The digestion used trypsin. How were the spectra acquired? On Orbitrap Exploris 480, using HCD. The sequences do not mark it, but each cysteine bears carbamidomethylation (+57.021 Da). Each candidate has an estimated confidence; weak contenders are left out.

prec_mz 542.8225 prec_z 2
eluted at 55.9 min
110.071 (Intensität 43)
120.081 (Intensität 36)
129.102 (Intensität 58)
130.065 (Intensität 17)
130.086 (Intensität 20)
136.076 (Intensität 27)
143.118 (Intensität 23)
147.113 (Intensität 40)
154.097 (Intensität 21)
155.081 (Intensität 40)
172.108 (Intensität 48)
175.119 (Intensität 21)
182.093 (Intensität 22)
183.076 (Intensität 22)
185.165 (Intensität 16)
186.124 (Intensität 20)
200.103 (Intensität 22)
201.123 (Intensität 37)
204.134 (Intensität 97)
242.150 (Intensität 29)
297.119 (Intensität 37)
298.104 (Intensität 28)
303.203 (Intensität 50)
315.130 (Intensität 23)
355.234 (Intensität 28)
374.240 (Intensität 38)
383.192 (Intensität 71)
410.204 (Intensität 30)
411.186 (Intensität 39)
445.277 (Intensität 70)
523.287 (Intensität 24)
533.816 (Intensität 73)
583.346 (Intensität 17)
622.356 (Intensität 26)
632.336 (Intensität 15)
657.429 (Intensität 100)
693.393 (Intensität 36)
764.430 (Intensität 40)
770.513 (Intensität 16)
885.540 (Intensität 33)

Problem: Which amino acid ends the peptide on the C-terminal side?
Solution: That is lysine (K).

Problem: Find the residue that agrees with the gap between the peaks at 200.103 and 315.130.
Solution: It works out to 115.027, which fits aspartate (D) (residue mass 115.027).

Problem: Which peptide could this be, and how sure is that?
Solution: QADIIVAAVGK (99%)

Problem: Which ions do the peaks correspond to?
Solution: 129.102 y1-H2O; 130.086 y1-NH3; 147.113 y1; 172.108 a2; 182.093 b2-H2O; 183.076 b2-NH3; 186.124 y2-H2O; 200.103 b2; 204.134 y2; 242.150 internal VAA; 297.119 b3-H2O; 298.104 b3-NH3; 303.203 y3; 315.130 b3; 355.234 internal IVAA; 374.240 y4; 410.204 b4-H2O; 411.186 b4-NH3; 445.277 y5; 523.287 b5-H2O; 533.816 parent-H2O²⁺; 622.356 b6-H2O; 657.429 y7; 693.393 b7-H2O; 764.430 b8-H2O; 770.513 y8; 885.540 y9